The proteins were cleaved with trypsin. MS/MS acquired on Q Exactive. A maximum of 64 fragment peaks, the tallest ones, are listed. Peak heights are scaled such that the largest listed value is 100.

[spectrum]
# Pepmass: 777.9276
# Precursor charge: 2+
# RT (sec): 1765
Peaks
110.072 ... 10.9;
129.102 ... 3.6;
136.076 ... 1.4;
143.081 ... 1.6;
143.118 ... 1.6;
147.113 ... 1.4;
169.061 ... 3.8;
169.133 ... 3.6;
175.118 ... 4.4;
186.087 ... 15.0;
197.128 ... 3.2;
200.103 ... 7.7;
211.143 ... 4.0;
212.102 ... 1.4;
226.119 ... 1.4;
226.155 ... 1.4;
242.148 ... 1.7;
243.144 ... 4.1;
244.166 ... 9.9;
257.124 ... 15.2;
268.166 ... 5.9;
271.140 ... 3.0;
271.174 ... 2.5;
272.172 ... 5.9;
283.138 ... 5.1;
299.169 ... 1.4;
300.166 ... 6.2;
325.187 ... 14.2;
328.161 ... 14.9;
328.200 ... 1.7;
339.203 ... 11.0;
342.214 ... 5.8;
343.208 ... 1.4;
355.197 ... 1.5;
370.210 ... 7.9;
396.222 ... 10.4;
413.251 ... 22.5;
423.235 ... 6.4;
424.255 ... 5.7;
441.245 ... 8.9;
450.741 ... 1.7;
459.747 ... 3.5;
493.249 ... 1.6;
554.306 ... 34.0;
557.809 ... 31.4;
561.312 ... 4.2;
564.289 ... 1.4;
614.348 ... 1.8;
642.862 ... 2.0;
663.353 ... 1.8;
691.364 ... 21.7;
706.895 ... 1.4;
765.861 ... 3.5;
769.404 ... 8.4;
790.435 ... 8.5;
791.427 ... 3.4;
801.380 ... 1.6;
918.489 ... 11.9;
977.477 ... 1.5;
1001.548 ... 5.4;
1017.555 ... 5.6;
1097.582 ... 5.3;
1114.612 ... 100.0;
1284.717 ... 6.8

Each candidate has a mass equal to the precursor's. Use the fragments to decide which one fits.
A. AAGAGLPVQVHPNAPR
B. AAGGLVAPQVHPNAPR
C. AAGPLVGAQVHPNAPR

AAGAGLPVQVHPNAPR, choice A. In terms of matched b and y ions, the counts are 21 for A, 14 for B and 12 for C.

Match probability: 99%
Interpreted peaks: y10 1114.61; y5 554.31; y10(2+) 557.81; a6 413.25; y6 691.36; internal AGAG 257.12; internal NA 186.09; b5 328.16; internal PVQ 325.19; y8 918.49; internal AGLP 339.20; H immonium 110.07; b6 441.25; y7 790.44; b3 200.10; y12 1284.72; b6-18 423.24; a5 300.17; y2 272.17; internal GLP 268.17; internal PVQV 424.26; y9 1017.56; b11 1001.55; y10-17 1097.58; internal PNA 283.14; y1 175.12; internal PVQVH 561.31; a4 243.14; internal LP 211.14; internal PV-28 169.13; y8(2+) 459.75; internal PV 197.13; b4 271.14; y12(2+) 642.86; y11(2+) 614.35; internal AGL 242.15; b2 143.08; internal PN 212.10; y3 343.21; y14(2+) 706.90; internal GAGL 299.17